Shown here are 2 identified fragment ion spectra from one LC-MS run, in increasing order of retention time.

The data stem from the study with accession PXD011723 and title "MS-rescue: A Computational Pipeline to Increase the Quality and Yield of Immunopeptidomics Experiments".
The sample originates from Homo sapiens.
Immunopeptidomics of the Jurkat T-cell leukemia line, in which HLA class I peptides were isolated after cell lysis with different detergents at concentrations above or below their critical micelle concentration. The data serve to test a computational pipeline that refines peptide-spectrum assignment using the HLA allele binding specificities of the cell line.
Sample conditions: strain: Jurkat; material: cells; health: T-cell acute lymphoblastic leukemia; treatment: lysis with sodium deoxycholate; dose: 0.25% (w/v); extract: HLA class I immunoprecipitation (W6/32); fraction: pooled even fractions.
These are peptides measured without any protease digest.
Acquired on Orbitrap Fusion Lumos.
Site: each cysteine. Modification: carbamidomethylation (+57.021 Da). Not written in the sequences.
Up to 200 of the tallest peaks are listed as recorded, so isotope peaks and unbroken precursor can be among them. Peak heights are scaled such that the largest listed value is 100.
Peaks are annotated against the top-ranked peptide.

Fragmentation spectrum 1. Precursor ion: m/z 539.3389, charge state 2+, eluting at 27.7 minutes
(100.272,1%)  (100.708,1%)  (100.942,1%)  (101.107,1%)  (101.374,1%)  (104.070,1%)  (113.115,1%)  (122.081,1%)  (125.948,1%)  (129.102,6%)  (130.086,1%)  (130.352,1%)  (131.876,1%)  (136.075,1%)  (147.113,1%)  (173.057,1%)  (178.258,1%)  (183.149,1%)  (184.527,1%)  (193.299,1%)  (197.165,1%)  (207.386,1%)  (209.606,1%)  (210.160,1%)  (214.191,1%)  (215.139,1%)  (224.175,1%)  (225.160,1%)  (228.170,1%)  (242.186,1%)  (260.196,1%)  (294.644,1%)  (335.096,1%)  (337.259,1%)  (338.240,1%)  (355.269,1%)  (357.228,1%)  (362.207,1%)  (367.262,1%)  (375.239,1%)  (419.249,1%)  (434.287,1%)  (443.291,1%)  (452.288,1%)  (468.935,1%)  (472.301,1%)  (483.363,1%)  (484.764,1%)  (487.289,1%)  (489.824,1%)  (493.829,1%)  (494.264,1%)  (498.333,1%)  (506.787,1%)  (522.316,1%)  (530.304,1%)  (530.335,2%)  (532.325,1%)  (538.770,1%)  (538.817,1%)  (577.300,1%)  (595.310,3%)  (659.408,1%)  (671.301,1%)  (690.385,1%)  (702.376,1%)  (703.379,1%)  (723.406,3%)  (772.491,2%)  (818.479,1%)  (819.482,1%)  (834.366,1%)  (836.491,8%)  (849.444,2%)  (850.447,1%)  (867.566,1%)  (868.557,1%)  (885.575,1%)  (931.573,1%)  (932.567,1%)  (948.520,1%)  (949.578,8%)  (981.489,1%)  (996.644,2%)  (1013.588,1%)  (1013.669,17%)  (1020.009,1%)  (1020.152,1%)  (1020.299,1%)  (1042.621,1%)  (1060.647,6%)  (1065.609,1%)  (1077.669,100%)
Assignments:
101.107,a1
129.102,y1-H2O
130.086,y1-NH3
147.113,y1
214.191,a2
224.175,b2-H2O
225.160,b2-NH3
242.186,b2
260.196,y2
337.259,b3-H2O
338.240,b3-NH3
355.269,b3
362.207,y6(2+)
483.363,b4
494.264,y4
530.335,precursor-H2O(2+)
577.300,y5-H2O
595.310,y5
659.408,y6-CH4SO
723.406,y6
772.491,y7-CH4SO
818.479,b7
819.482,b7 iso1
836.491,y7
867.566,b8-CH4SO
885.575,y8-CH4SO
949.578,y8
1077.669,precursor
Best match: KLLKTSM(ox)LK, very high, 99%
Precursor error: +0.5 ppm | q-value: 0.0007 | Residues the ladder does not order: S6-M7

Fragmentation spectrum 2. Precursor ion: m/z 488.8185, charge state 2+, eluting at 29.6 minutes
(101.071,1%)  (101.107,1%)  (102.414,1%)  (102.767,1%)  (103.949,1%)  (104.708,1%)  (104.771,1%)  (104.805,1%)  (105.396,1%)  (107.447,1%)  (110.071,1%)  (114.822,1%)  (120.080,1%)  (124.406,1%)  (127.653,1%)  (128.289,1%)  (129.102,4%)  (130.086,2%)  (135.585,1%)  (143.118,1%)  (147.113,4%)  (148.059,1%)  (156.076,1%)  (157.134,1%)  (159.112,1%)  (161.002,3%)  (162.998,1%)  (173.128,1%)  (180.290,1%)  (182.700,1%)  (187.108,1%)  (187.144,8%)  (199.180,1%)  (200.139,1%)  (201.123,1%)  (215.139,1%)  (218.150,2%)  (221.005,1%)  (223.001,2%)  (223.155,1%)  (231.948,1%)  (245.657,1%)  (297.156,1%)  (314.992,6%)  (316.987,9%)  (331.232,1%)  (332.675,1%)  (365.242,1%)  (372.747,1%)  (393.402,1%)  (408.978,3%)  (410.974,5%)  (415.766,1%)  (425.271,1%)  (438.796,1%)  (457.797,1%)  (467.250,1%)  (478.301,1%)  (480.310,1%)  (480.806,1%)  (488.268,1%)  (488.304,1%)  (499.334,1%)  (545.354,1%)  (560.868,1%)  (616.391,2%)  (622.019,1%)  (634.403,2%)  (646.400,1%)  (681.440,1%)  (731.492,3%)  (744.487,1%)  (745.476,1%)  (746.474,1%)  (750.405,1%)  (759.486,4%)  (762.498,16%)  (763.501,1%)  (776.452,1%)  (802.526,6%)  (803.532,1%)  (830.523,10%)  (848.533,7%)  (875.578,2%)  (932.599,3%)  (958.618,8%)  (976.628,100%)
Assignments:
101.107,imm. K
120.080,imm. F
129.102,y1-H2O
130.086,y1-NH3
147.113,y1
187.144,a2
200.139,y2-H2O
201.123,y2-NH3
215.139,b2
218.150,y2
331.232,y3
415.766,b7(2+)
478.301,y4
480.310,precursor-NH3(2+)
499.334,b4
545.354,internal IKRF
634.403,y5
646.400,b5
731.492,a6
745.476,y6-NH3
746.474,y6-NH3 iso1
759.486,b6
762.498,y6
763.501,y6 iso1
802.526,a7
803.532,a7 iso1
830.523,b7
875.578,y7
976.628,precursor
Best match: TIKRFLAK, very high, 99%
Precursor error: -0.5 ppm | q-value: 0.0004 | Residues the ladder does not order: none